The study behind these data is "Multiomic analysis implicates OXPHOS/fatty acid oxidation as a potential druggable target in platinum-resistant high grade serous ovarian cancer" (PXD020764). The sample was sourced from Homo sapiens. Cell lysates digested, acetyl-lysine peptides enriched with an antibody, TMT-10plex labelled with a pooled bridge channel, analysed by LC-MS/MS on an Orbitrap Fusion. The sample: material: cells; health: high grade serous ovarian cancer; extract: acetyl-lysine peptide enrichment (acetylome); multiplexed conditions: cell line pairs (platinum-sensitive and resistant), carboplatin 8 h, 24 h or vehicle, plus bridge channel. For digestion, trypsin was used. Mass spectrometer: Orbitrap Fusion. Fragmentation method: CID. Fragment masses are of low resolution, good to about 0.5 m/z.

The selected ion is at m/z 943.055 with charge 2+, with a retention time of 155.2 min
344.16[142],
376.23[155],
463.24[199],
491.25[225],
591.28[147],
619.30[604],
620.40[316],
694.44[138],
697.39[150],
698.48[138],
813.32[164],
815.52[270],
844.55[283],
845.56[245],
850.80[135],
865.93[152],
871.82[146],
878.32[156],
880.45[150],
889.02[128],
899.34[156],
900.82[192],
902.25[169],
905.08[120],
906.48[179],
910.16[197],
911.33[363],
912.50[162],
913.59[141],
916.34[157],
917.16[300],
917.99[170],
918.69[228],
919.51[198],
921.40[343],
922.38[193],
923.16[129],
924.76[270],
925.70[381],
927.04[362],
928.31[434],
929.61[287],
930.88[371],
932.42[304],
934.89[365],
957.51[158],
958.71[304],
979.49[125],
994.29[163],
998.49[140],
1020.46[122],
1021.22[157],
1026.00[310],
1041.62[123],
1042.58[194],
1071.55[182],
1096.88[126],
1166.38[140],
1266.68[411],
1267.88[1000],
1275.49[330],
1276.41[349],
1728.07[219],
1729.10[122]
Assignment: (+229.16)-NFQPVIIFSFSK(+229.16)
Assignment confidence: 0.99
Competing matches: none found
Modified residues: a TMT 6/10/11-plex tag on the N-terminus and a TMT 6/10/11-plex tag on K12
Measured neutral mass: 1884.095 Da
Residues whose order the peaks leave open: P4-V5, F10-S11
Annotation: [(344.16, "b1"), (376.23, "y1"), (463.24, "y2 or a2"), (491.25, "b2"), (591.28, "a3"), (619.30, "b3"), (620.40, "b3 isotope"), (697.39, "y4"), (815.52, "b5"), (844.55, "y5"), (928.31, "b6"), (934.89, "parent-NH3²⁺"), (957.51, "y6"), (1041.62, "b7"), (1266.68, "y9"), (1275.49, "b9")]